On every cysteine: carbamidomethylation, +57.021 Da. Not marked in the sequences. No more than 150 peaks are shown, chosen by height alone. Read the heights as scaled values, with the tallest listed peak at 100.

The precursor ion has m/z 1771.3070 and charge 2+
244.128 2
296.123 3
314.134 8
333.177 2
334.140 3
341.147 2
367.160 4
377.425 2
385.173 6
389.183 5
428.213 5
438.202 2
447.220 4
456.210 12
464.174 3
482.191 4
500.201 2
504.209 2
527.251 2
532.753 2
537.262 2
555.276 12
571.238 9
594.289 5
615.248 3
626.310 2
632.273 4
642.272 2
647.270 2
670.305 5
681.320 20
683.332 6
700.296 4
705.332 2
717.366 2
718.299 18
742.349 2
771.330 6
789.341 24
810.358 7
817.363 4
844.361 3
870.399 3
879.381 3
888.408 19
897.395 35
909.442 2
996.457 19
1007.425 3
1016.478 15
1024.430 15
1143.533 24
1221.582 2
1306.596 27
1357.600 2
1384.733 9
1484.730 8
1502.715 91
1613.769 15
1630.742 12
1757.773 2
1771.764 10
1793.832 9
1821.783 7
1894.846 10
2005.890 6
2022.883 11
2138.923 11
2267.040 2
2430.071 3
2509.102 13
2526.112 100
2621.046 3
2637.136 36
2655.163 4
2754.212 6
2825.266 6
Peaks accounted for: y3 +DAK at 333.18, y4 +N at 447.22, y5 +F at 594.29, y6 +S at 681.32, y7 +E at 810.36, y8 +S at 897.40, y9 +V at 996.46, y10 +F at 1143.53, y11 +Y at 1306.60, y13 +PV at 1502.72, y15 +YQ at 1793.83, b3 +AFD at 334.14, b6 +PDT at 647.27, b7 +A at 718.30, b8 +A at 789.34, b9 +V at 888.41, y8-H2O at 879.38, y21-NH3 at 2509.10, b7-H2O at 700.30, b8-H2O at 771.33, b9-H2O at 870.40, b18-NH3 at 2022.88, int TAA at 244.13, int PDT-H2O at 296.12, int PDT at 314.13, int PDTA at 385.17, int QPY at 389.18, int PDTAA at 456.21, int SFND at 464.17, int PYQD at 504.21, int PDTAAV at 555.28
ID: AFDPDTAAVQPYQDQTYQPVYFVSESFNDAK, probability 99%
Mass error: -0.1 ppm | Explained intensity: 53% | Bond coverage: 16 of 30 | Organism: Rattus norvegicus | Observed mass: 3540.599 Da | Order not fixed by the main ion series: A1-D3, P4-T6, Q10-T16, Y17-Q18, P19-V20, D29-K31

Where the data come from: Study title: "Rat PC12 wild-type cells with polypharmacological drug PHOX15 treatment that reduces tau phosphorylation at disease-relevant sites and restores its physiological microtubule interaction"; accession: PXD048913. Sample origin: Rattus norvegicus. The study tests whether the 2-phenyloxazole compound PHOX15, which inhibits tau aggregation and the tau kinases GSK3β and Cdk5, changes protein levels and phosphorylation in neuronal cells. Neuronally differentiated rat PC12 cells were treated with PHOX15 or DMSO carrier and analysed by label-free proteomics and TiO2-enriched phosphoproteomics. NGF-differentiated PC12 cells were lysed in 8 M urea, reduced, alkylated and digested with trypsin/Lys-C; phosphopeptides were enriched with TiO2. Nano-LC on a PepMap C18 column, 180 min gradient, Q Exactive, label-free quantification. Digestion: trypsin. Run on Q Exactive.